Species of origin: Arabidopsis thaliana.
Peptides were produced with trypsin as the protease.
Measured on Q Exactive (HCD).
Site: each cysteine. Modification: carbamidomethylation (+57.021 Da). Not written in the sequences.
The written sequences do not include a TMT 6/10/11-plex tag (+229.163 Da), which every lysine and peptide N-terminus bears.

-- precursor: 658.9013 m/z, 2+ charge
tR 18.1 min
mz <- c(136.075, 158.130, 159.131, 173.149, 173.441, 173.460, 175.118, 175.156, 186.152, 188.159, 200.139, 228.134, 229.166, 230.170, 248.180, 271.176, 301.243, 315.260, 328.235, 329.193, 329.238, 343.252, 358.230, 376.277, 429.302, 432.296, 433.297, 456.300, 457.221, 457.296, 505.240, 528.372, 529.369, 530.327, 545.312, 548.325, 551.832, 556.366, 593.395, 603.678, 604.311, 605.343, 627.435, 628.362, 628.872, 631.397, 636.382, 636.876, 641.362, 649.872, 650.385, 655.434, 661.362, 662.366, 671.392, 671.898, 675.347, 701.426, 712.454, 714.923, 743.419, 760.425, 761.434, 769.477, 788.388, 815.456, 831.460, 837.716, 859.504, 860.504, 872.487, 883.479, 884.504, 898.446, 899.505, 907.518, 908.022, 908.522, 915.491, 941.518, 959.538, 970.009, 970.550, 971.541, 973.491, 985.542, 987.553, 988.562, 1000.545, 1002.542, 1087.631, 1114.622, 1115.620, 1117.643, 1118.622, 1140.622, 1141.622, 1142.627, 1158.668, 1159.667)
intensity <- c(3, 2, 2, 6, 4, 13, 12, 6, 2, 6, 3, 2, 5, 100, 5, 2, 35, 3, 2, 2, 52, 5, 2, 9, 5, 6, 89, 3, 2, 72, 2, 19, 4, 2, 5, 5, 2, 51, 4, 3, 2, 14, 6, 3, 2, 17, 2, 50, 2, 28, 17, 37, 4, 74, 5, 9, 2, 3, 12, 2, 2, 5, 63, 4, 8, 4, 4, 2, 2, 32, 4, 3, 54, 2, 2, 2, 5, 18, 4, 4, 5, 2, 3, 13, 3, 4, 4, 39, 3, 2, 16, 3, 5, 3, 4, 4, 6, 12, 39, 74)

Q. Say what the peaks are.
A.
- y1 +K, 376.277
- y2 +G, 433.297
- y3 +D, 548.325
- y4 +G, 605.343
- y5 +G, 662.366
- y6 +V, 761.434
- y7 +V, 860.504
- y8 +Q, 988.562
- b1 +V, 329.238
- b2 +Q, 457.296
- b3 +V, 556.366
- b4 +V, 655.434
- b5 +G, 712.454
- b6 +G, 769.477
- b7 +D, 884.504
- b8 +G, 941.518
- y6-18, 743.419
- y8-18, 970.550
- y8-17, 971.541
- a1, 301.243
- a2, 429.302
- a3, 528.372
- a4, 627.435
- prec-17^2+, 650.385
- internal QV-28, 200.139
- internal QV, 228.134
- tag ion, 230.170

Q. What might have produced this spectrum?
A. VQVVGGDGK
Estimated confidence: 99%

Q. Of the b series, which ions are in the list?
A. b1, b2, b3, b4, b5, b6, b7 and b8.

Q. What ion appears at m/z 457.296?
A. m/z 457.296 is b2: the first 2 residues (VQ), charge 1+.

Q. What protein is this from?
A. At1g07750/F24B9_13 (At1g07750, Q9LQQ3), residues 258 to 266.

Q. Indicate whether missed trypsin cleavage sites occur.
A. The peptide contains none.